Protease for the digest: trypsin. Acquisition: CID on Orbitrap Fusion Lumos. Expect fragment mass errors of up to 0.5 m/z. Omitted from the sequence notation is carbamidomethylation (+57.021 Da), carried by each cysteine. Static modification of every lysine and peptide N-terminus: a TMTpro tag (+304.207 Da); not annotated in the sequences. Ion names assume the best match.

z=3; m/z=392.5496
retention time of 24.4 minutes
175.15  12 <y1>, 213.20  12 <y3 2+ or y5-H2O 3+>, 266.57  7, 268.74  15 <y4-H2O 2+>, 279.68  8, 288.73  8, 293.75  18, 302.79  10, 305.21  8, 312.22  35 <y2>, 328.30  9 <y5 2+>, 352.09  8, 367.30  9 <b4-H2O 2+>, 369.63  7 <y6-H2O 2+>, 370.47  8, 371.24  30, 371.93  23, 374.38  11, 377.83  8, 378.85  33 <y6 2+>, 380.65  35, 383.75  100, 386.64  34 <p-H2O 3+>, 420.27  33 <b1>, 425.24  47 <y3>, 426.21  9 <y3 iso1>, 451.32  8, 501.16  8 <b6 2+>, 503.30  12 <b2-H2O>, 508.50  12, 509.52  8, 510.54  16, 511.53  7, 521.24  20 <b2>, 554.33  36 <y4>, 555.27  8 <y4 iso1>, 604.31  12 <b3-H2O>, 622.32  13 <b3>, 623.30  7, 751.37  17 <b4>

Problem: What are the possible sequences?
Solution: {"DTTELHR": 0.99}

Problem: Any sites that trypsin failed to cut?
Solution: No, none.

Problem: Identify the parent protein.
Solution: Protein FAM110B (Fam110b, Q5BJX5), residues 149 to 155.

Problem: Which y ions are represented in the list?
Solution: y1, y2, y3, y4, y5 and y6.